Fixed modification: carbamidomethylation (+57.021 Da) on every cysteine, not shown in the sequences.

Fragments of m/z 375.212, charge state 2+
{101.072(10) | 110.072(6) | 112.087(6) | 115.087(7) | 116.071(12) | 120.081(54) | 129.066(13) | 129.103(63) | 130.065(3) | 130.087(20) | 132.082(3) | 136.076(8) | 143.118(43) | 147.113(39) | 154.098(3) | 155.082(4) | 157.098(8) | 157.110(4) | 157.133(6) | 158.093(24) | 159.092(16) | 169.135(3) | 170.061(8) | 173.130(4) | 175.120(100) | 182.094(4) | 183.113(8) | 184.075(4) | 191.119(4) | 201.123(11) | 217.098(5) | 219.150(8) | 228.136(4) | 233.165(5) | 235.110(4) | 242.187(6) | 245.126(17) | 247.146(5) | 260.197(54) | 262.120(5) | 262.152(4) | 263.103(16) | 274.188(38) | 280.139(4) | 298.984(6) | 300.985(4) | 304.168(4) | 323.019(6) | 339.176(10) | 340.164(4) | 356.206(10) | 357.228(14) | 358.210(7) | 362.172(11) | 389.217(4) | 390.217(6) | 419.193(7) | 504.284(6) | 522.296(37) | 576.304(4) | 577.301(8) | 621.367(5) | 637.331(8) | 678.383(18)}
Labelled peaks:
y1-H2O	129.103
y2	260.197
immonium F	120.081
y1	147.113
y4	522.296
y1-NH3	130.087
y6	678.383
b2	129.066
int VFD	362.172
a2	101.072
int GVFD	419.193
y2-H2O	242.187
y4-H2O	504.284
y5	621.367
b3	228.136
int GVF	304.168
Assignment: AGVFDLK
Chance of being right: 0.99
PTMs: none | Molecular formula: C35H56N8O10 | Monoisotopic mass: 748.4119 Da | Taxon: Neurospora crassa | Precursor neutral mass: 748.409 Da | Order not shown by the fragments: F4-D5

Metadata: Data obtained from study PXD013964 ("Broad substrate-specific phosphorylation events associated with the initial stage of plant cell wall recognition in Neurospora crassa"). Species of origin: Neurospora crassa. Sample conditions: strain: FGSC 2489; genotype: wild type; medium: Vogel's salts, pre-grown on 2% sucrose; treatment: D-xylose; dose: 2 mM; time: 2 minute. The protein sample was treated with trypsin for digestion. Data acquired on Q Exactive.